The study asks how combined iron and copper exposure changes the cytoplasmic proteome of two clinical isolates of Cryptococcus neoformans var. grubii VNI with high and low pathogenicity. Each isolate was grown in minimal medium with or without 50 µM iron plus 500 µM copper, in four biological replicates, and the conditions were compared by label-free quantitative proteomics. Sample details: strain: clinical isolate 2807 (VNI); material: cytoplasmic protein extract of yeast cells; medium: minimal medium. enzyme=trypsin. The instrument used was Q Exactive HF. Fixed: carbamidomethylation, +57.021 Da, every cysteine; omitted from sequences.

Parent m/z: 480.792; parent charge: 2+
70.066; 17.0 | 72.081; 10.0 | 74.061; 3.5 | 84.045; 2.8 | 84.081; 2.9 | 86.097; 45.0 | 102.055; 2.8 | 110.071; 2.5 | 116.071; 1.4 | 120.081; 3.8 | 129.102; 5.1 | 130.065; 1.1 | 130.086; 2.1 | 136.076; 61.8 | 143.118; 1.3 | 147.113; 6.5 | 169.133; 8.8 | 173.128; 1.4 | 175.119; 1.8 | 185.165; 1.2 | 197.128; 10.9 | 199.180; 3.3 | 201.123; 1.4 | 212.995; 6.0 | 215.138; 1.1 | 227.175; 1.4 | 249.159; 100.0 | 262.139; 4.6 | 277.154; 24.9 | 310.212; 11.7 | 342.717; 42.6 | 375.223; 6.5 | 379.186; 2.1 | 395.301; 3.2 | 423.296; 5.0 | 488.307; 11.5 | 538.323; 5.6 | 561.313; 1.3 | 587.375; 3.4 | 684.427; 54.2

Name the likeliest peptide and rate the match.
YLPVLIDK - 99%

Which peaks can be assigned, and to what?
147.11	y1
262.14	y2
375.22	y3
488.31	y4
587.38	y5
684.43	y6
342.72	y6 2+
277.15	b2
129.10	y1-H2O
130.09	y1-NH3
249.16	a2
169.13	int PV-CO
197.13	int PV
199.18	int LI-CO
227.18	int LI
310.21	int LPV
423.30	int LPVL
538.32	int PVLID
70.07	Imm-P
72.08	Imm-V
84.08	Imm-K-NH3
86.10	Imm-L/I
136.08	Imm-Y

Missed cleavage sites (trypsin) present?
Zero missed sites.